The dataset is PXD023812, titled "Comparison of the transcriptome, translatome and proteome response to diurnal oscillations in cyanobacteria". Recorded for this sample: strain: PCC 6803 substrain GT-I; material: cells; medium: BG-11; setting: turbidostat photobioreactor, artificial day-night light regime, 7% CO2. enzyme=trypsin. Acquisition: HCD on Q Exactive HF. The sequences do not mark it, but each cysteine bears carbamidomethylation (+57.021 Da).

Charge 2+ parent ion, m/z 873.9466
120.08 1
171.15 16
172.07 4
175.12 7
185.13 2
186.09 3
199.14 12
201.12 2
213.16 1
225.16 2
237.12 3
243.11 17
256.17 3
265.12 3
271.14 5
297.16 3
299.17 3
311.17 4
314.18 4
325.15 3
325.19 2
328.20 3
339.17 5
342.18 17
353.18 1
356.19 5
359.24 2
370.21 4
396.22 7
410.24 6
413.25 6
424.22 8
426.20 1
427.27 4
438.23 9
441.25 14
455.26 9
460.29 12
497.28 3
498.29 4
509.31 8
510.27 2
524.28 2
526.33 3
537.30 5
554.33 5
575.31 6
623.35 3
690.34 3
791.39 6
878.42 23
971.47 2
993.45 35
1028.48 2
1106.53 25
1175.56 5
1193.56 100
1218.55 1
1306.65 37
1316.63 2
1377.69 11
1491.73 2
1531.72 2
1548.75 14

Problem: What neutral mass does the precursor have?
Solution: Take the m/z, subtract 1.00728, multiply what remains by 2, and you get 1745.879 Da.

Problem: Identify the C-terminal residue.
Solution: R (arginine).

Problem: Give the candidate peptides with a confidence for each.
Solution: VVGNAISLDSTDDTALR
ID confidence: 0.99

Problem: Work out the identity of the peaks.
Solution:
a(2): 171.15
int(GN): 172.07
y(1): 175.12
int(AI): 185.13
int(NA): 186.09
b(2): 199.14
int(IS): 201.12
int(GNA): 243.11
b(3): 256.17
int(VGN): 271.14
int(NAI): 299.17
int(VGNA): 342.18
b(4)-NH3: 353.18
int(GNAI): 356.19
y(3): 359.24
b(4): 370.21
a(5): 413.25
b(5)-NH3: 424.22
b(5): 441.25
y(4): 460.29
a(6): 526.33
b(6)-NH3: 537.30
b(6): 554.33
y(5): 575.31
b(7)-H2O: 623.35
y(6): 690.34
y(7): 791.39
y(8): 878.42
y(9): 993.45
y(10): 1106.53
y(11)-H2O: 1175.56
y(11): 1193.56
y(12): 1306.65
y(13): 1377.69
y(14): 1491.73
y(15)-NH3: 1531.72
y(15): 1548.75

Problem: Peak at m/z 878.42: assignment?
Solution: m/z: 878.42 | Ion: y(8) | Description: the last 8 residues (STDDTALR), charge 1+

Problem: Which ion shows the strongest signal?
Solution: Assignment for m/z 1193.56: y(11), i.e. the last 11 residues (SLDSTDDTALR), charge 1+.